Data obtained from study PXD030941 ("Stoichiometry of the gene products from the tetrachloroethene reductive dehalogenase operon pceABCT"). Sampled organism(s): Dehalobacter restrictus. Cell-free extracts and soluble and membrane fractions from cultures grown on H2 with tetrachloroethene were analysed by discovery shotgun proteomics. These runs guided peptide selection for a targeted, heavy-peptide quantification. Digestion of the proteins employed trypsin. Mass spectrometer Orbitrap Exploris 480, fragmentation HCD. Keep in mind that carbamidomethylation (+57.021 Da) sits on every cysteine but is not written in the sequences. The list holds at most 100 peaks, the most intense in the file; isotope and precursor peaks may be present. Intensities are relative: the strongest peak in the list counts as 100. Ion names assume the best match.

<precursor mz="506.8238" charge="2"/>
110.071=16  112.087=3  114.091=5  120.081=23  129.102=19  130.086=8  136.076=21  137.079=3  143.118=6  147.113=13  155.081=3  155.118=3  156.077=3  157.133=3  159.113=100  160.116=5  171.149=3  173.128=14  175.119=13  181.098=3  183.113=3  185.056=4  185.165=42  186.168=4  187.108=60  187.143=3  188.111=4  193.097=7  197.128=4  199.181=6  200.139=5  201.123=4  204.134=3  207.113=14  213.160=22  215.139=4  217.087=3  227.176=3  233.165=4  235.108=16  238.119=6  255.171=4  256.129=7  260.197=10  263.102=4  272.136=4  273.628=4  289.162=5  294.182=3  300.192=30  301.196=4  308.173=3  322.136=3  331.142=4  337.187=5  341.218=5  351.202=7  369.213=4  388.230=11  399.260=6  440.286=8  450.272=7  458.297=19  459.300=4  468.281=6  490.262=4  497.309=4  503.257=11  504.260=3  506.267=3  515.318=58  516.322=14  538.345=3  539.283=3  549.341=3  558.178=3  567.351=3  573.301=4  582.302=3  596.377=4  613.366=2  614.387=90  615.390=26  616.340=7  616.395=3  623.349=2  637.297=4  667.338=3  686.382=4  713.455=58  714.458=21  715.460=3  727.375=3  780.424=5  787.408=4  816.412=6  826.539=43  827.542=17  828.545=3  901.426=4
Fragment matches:
* 129.102 = y1-H2O
* 130.086 = y1-NH3
* 147.113 = y1
* 155.081 = internal-GP
* 159.113 = a2
* 160.116 = a2 isotope
* 185.165 = internal-VI-CO
* 186.168 = internal-VI-CO isotope
* 187.108 = b2
* 187.143 = internal-TL-CO
* 188.111 = b2 isotope
* 197.128 = internal-TL-H2O
* 213.160 = internal-VI
* 215.139 = internal-TL
* 238.119 = internal-GPT-H2O
* 256.129 = internal-GPT
* 260.197 = y2
* 300.192 = b3
* 301.196 = b3 isotope
* 369.213 = internal-GPTL
* 399.260 = b4
* 440.286 = y4-H2O
* 458.297 = y4
* 459.300 = y4 isotope
* 497.309 = y5-H2O
* 515.318 = y5
* 516.322 = y5 isotope
* 596.377 = y6-H2O
* 614.387 = y6
* 615.390 = y6 isotope
* 616.395 = y6 2nd isotope
* 713.455 = y7
* 714.458 = y7 isotope
* 715.460 = y7 2nd isotope
* 826.539 = y8
* 827.542 = y8 isotope
* 828.545 = y8 2nd isotope
Call: SVIVVGPTLK
Match probability: 0.99
Mods: none
Molecular formula: C47H85N11O13
Bonds covered: 7 of 9
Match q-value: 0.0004
Order taken from the database: S1-V2, P7-T8